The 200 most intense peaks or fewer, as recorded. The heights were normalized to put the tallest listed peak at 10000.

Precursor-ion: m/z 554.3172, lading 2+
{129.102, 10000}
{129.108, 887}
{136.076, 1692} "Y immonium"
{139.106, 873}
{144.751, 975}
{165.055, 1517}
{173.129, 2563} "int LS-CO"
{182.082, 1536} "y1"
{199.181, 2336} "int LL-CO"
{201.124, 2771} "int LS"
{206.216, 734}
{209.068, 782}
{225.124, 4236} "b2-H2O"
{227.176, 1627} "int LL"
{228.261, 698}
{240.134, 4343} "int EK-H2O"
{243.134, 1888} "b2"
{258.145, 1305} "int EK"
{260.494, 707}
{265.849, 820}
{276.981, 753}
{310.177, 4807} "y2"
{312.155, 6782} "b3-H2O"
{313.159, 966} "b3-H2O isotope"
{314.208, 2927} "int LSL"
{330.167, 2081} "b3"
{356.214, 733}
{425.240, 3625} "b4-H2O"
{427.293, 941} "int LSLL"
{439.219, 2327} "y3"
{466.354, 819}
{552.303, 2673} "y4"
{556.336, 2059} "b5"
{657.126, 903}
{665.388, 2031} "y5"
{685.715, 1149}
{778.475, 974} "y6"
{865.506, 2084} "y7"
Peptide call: [+42.0106]-SLSLLLEKY
Match probability: 99%
Other candidates: none
Calculated mass: 1106.6223 Da | Precursor mass error: -2.2 ppm | Bond coverage: 7 of 8 | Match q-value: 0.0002 | Source protein: Conserved oligomeric Golgi complex subunit 4 (LOC113501375, A0A7E5WCD6) | Residues: 2-10 | Protein's organism: Trichoplusia ni | Precursor neutral mass: 1106.620 Da | Residues the ladder does not order: S1-L2

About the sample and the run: Sample: Trichoplusia ni. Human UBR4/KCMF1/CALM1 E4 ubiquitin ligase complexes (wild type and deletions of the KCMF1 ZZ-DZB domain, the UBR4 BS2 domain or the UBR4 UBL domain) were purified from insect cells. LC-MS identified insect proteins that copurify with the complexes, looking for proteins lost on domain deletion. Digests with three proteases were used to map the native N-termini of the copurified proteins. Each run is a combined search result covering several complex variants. The sample: strain: High Five cells; material: purified recombinant human UBR4/KCMF1/CALM1 complex with copurified insect proteins; extract: HisTrap affinity and size-exclusion purification. Proteolysis: Asp-N. The spectra come from Orbitrap Exploris 480, and fragmentation was by HCD.